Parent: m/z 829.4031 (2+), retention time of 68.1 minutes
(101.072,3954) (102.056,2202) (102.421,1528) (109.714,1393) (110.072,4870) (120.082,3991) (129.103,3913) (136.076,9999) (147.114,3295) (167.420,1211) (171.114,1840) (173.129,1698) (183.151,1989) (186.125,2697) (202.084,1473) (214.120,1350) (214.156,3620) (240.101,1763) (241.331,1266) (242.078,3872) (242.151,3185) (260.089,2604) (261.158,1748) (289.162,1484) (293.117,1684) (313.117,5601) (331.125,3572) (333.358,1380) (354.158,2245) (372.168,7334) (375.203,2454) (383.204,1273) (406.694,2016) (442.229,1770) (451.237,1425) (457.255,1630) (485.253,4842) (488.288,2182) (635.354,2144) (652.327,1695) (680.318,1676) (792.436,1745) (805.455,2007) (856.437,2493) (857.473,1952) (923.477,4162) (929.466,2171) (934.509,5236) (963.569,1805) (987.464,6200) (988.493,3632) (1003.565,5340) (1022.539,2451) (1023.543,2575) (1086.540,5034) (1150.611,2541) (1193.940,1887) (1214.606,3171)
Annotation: y1 147.114; y7 856.437; y8 987.464; y9 1086.540; y10 1214.606; b3 260.089; b4 331.125; y1-H2O 129.103; y8-CH4SO 923.477; y9-CH4SO 1022.539; b3-H2O 242.078; b4-H2O 313.117; imm(Q) 101.072; imm(F) 120.082; y9-CH4SO iso1 1023.543
Rank 1: DGSALQVMSNM(ox)LTFK (95%)
Molecular formula: C70H116N18O24S2; Calculated monoisotopic mass: 1656.7851 Da; Bond coverage: 7 of 14; Observed mass: 1656.792 Da

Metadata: The sample is from Saccharomyces cerevisiae. Experimental condition: material: mitochondria; genotype: fmp40 deletion; method: Orbitrap Exploris 480, DDA positive mode. Digestion enzyme: trypsin. Which fragmentation method? HCD.